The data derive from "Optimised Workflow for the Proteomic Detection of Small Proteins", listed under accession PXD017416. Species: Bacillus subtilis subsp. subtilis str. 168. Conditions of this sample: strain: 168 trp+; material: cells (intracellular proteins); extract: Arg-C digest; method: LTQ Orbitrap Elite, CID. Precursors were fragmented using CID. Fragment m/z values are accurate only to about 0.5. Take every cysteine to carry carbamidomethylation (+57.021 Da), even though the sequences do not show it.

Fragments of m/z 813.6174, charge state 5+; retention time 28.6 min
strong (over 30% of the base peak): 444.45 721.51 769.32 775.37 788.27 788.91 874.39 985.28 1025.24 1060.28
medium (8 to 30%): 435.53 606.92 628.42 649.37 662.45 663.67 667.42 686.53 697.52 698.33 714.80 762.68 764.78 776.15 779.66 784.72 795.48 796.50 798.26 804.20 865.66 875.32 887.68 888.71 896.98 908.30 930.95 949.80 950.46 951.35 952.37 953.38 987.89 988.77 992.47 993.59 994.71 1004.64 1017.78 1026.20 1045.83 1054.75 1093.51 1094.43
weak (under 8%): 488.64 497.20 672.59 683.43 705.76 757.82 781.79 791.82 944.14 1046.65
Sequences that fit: {"KHSKPTQANPQGGISNQEAPIHVSNVMPLDPKTGEVTR as its M+1 isotope": "15%", "KHSKPTQAN[+0.9840]PQGGISNQEAPIHVSNVMPLDPKTGEVTR": "15%", "KHSKPTQ[+0.9840]ANPQGGISNQEAPIHVSNVMPLDPKTGEVTR": "15%", "KHSKPTQANPQGGISN[+0.9840]QEAPIHVSNVMPLDPKTGEVTR": "10%", "anything else": "45%"}
Precursor neutral mass: 4063.051 Da (M+1 peak)
Ions assigned, taking the likeliest candidate: 444.45 y8++, 662.45 y6 or b6-NH3, 672.59 y12++, 887.68 y8 or b17++, 992.47 b9 or y28+++, 1045.83 y19++